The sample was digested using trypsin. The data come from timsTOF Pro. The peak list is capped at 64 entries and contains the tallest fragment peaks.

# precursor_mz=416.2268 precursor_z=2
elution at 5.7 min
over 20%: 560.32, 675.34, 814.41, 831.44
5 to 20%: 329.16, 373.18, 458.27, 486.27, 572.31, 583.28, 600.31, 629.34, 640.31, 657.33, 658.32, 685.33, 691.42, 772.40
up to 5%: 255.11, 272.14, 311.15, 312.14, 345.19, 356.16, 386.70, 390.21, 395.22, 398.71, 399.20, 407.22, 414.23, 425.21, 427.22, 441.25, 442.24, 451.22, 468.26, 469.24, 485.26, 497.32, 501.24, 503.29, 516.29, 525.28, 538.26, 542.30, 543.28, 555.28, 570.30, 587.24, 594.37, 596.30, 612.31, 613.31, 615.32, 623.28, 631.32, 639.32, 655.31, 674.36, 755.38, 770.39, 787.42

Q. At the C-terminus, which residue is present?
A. Arginine, written R.

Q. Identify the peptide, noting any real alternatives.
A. RDTINGR, probability 0.99

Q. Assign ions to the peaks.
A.
255.11: b2-NH3
272.14: b2
329.16: y3-NH3
345.19: a3
356.16: b3-NH3
373.18: b3
407.22: precursor-H2O++
442.24: y4-NH3
458.27: a4
468.26: b4-H2O
469.24: b4-NH3
486.27: b4
542.30: y5-H2O
543.28: y5-NH3
560.32: y5
572.31: a5
583.28: b5-NH3
600.31: b5
629.34: a6
639.32: b6-H2O
640.31: b6-NH3
657.33: b6
658.32: y6-NH3
675.34: y6
831.44: precursor

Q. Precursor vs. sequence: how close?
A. By calculation the m/z is 416.2252, which means an error of +3.8 ppm.